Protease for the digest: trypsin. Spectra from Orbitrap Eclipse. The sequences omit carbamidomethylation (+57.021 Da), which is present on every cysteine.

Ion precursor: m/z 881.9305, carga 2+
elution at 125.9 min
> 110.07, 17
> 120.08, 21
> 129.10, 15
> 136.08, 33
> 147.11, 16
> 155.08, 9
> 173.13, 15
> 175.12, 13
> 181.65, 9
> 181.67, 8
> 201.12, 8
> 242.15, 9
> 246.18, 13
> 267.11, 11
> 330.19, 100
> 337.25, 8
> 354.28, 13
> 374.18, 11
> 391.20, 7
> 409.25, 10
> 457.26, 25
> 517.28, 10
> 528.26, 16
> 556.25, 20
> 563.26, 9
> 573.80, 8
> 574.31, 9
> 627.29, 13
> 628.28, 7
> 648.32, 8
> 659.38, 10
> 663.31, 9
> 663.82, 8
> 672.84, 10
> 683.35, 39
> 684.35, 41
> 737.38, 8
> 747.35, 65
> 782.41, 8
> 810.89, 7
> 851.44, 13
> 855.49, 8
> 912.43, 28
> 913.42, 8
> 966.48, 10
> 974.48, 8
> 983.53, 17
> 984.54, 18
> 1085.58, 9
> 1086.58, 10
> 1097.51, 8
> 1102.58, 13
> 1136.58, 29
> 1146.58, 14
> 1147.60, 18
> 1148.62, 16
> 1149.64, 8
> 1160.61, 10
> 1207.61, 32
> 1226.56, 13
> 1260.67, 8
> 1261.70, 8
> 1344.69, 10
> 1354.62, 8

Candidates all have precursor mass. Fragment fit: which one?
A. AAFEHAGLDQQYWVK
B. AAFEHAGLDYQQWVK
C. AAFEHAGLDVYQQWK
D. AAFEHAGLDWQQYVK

Candidate D: AAFEHAGLDWQQYVK. b and y ion matches: 12 for A, 12 for B, 11 for C and 15 for D.

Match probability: 99%
Fragment annotation: [(136.08, "imm Y"), (1207.61, "y10"), (1136.58, "y9"), (912.43, "b9"), (120.08, "imm F"), (556.25, "b5"), (110.07, "imm H"), (528.26, "a5"), (147.11, "y1"), (129.10, "y1-H2O"), (851.44, "y6"), (246.18, "y2"), (1226.56, "b11"), (627.29, "b6"), (966.48, "y7"), (1344.69, "y11"), (672.84, "y11++"), (409.25, "y3"), (242.15, "internal-AGL"), (1354.62, "b12"), (391.20, "internal-QYV"), (810.89, "y13++")]